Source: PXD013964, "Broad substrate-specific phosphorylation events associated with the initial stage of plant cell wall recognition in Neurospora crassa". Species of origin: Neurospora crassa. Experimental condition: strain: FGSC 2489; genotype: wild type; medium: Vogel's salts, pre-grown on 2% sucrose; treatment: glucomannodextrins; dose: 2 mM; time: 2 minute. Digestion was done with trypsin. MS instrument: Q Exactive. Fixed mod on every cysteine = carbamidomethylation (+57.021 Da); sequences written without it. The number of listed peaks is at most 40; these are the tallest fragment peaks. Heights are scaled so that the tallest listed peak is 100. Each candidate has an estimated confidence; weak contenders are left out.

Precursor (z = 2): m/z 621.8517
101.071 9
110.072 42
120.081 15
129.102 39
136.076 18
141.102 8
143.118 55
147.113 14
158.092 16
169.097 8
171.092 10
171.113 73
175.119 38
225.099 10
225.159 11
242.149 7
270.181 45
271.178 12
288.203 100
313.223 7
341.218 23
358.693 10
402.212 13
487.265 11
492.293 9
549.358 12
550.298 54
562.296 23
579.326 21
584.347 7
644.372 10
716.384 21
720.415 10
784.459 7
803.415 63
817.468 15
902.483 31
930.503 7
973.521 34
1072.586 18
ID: AVVAVSHSGFLR (confidence 99%)
Mods: none
Molecular formula: C56H91N17O15
Mass error: +0.6 ppm
Bond coverage: 9 of 11
Organism: Neurospora crassa
Neutral mass: 1241.689 Da
Annotation:
101.071 9 none
110.072 42 immonium H
120.081 15 immonium F
129.102 39 none
136.076 18 none
141.102 8 none
143.118 55 a2
147.113 14 none
158.092 16 y1-NH3
169.097 8 none
171.092 10 none
171.113 73 b2
175.119 38 y1
225.099 10 internal-SH
225.159 11 none
242.149 7 none
270.181 45 b3
271.178 12 y2-NH3
288.203 100 y2
313.223 7 a4
341.218 23 b4
358.693 10 y6^2
402.212 13 y7^2
487.265 11 y9^2
492.293 9 y4
549.358 12 none
550.298 54 none
562.296 23 y5-NH3
579.326 21 y5
584.347 7 none
644.372 10 none
716.384 21 y6
720.415 10 none
784.459 7 none
803.415 63 y7
817.468 15 none
902.483 31 y8
930.503 7 none
973.521 34 y9
1072.586 18 y10